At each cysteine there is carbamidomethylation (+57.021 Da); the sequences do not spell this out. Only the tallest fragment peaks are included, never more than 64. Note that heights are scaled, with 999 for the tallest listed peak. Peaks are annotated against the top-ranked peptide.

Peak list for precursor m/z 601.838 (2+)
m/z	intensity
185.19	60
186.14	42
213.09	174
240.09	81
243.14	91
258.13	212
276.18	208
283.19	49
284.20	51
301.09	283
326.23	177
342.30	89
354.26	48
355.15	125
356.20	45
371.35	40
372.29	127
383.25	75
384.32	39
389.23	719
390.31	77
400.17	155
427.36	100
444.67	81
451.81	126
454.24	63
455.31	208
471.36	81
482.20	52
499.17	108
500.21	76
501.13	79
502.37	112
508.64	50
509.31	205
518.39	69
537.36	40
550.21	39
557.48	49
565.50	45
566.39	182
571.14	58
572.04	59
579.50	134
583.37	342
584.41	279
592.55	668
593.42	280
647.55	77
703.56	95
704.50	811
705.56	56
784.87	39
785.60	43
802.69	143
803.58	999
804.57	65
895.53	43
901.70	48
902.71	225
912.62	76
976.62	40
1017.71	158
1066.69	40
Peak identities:
518.39 → y4
647.55 → y5 +E
704.50 → y6 +G
803.58 → y7 +V
902.71 → y8 +V
451.81 → y8 2+
1017.71 → y9 +D
509.31 → y9 2+
566.39 → y10 2+ +N
301.09 → b3 +AND
400.17 → b4 +V
499.17 → b5 +V
912.62 → b9
785.60 → y7-H2O
283.19 → b3-H2O
284.20 → b3-NH3
383.25 → b4-NH3
482.20 → b5-NH3
895.53 → b9-NH3
471.36 → a5
372.29 → a4 or y3-H2O
592.55 → precursor-H2O 2+
705.56 → y6 isotope
804.57 → y7 isotope
Top hit: ANDVVGEQVK[+8.0142]K[+8.0142] - 99%
Mods: a heavy SILAC label on K10 and a heavy SILAC label on K11 | Explained intensity: 50% | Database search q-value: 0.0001 | Order not fixed by the main ion series: Q8-V9

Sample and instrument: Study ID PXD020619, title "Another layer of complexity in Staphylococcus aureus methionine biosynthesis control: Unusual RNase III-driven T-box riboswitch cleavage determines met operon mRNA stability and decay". Organism: Staphylococcus aureus subsp. aureus str. Newman. The digest was prepared with trypsin. The experiment used CID for fragmentation. Fragments were measured at unit resolution, so match them within 0.5 m/z.